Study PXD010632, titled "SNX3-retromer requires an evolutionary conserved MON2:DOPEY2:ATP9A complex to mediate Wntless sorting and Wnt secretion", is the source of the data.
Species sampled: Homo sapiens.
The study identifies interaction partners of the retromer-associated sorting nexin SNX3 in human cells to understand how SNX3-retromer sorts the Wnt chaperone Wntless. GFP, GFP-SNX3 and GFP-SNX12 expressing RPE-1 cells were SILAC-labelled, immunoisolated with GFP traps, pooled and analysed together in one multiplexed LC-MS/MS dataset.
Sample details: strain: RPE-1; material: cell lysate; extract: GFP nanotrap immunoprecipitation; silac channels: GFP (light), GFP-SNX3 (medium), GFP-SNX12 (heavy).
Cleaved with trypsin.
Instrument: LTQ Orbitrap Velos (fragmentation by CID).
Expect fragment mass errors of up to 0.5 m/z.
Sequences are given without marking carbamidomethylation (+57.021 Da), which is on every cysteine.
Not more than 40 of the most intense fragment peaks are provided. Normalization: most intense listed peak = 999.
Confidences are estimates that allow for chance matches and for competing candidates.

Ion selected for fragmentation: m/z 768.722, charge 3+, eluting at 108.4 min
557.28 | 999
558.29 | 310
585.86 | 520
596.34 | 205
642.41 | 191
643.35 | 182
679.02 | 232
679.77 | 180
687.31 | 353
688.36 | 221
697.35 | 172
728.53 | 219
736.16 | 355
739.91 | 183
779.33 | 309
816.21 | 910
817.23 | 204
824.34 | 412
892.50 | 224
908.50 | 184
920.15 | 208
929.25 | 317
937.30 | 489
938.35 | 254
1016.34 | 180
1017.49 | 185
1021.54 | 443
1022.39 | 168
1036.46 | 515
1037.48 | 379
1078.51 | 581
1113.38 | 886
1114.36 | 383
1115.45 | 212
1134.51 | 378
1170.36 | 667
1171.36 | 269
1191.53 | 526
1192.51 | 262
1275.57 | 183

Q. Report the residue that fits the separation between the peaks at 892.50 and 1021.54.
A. Observed difference: 129.04. Matching residue: glutamate (E). Residue mass: 129.04.

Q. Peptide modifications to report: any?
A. Yes, it carries a heavy SILAC label on R3 and a heavy SILAC label on K20.

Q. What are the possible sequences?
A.
  LGR[Label:13C(6)15N(4)]DDVLLELGPSIEEDCQK[Label:13C(6)15N(2)] (0.99)

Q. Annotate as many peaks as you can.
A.
- 687.31: y5
- 816.21: y6
- 929.25: y7
- 1016.34: y8
- 1113.38: y9
- 557.28: y9 2+
- 1170.36: y10
- 585.86: y10 2+
- 642.41: y11 2+
- 779.33: b7
- 892.50: b8
- 1021.54: b9
- 1134.51: b10
- 1191.53: b11
- 596.34: b11 2+
- 817.23: y6 iso1
- 1022.39: b9 iso1
- 1114.36: y9 iso1
- 1171.36: y10 iso1
- 1192.51: b11 iso1

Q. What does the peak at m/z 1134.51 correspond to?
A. The identity of the m/z 1134.51 peak is b10: the first 10 residues (LGRDDVLLEL), charge 1+.